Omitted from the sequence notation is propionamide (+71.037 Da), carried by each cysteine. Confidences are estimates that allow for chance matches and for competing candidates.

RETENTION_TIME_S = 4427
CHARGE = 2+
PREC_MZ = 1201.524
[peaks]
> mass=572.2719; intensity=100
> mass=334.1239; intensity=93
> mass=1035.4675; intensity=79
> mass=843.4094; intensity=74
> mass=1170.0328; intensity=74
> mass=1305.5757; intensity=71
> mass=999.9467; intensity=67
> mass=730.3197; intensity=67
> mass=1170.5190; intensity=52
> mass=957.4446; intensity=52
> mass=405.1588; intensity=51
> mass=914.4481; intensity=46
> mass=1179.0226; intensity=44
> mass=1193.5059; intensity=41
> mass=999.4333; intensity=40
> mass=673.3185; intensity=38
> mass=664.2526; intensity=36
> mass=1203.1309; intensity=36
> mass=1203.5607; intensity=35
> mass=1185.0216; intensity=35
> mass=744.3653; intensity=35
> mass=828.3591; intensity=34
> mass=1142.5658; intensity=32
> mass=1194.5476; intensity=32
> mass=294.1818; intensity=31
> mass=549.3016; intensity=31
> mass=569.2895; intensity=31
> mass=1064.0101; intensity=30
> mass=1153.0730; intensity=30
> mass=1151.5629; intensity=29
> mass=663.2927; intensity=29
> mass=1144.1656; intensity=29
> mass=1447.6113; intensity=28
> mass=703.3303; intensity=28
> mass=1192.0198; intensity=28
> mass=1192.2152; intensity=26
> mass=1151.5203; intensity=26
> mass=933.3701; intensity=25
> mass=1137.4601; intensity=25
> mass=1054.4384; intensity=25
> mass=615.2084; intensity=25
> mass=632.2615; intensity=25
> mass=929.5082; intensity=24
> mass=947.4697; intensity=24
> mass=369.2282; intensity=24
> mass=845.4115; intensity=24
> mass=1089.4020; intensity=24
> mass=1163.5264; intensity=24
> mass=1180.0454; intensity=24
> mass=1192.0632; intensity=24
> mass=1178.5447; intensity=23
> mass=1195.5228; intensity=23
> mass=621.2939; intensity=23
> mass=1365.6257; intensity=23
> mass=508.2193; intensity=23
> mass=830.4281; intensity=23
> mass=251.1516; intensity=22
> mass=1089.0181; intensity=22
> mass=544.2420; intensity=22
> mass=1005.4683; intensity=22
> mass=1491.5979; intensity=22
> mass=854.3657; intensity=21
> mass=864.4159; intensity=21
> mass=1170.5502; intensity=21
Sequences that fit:
#1 WM(ox)APEVIACDENPDATYDFK, medium
#2 W(ox)MAPEVIACDENPDATYDFK, very low
The site of the modification is ambiguous.
Source protein: TRAF2 and NCK-interacting protein kinase (TNIK, Q9UKE5)
Location: 194-213
Protein's organism: Homo sapiens
Observed mass: 2401.033 Da
What each peak is (best match):
mz,ion
294.1818,y2
334.1239,b2
405.1588,b3
572.2719,y4
673.3185,y5
730.3197,b6
744.3653,y6
828.3591,y14-NH3(2+)
843.4094,b7
914.4481,b8
999.4333,y17(2+)

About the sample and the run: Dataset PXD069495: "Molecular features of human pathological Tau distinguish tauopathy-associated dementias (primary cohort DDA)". The biological source of the sample is Homo sapiens. Sample conditions: material: cerebral cortex; clinical group: chronic traumatic encephalopathy; extract: sarkosyl-insoluble fraction. Proteins were cut into peptides with trypsin. Recorded on timsTOF Pro.